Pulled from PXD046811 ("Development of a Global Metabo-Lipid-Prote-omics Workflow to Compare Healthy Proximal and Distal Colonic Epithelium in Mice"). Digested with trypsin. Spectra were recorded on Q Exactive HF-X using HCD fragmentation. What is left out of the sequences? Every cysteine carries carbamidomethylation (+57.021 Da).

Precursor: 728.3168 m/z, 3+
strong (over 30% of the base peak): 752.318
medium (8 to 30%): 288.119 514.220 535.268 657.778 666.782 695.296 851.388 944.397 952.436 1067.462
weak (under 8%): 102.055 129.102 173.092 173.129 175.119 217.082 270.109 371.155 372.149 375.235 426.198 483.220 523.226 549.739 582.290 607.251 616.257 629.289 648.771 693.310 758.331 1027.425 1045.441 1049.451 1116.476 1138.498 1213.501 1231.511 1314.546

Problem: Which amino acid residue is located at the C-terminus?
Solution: R (arginine).

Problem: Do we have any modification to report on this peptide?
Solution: The answer is no.

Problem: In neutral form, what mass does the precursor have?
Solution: 2181.929 Da, found by subtracting 1.00728 from the m/z and multiplying the difference by 3.

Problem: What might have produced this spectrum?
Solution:
- AGNEKEEGETADTVGCCSLR	0.99

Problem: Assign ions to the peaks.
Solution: 752.318 is y6 | 851.388 is y7 | 695.296 is y5 | 1067.462 is y9 | 944.397 is b9 | 952.436 is y8 | 514.220 is b10-H2O²⁺ | 657.778 is b13-H2O²⁺ | 288.119 is internal-GET | 666.782 is b13²⁺ | 535.268 is y4 | 523.226 is b10²⁺ | 758.331 is b7 | 616.257 is b12²⁺ | 1045.441 is b10 | 270.109 is internal-GET-H2O | 217.082 is internal-DT | 175.119 is y1 | 483.220 is b5-NH3 | 1116.476 is b11 | 426.198 is y7²⁺ | 1314.546 is b13-H2O | 372.149 is b4 | 375.235 is y3 | 607.251 is b12-H2O²⁺ | 629.289 is b6 | 1231.511 is b12 | 102.055 is E immonium | 1213.501 is b12-H2O | 549.739 is b11-H2O²⁺ | 1049.451 is y9-H2O | 1027.425 is b10-H2O | 1138.498 is y10 | 173.092 is internal-TA | 371.155 is b7-NH3²⁺

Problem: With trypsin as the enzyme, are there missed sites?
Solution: Missed cleavage count: 1; located after K5.

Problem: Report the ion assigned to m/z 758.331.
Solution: That peak, m/z 758.331, is b7: the first 7 residues (AGNEKEE), charge 1+.

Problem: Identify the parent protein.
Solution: DNA topoisomerase 1 (Top1, Q04750), residues 491 to 510.

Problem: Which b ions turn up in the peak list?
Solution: b4, b6, b7, b9, b10, b11, b12 and b13.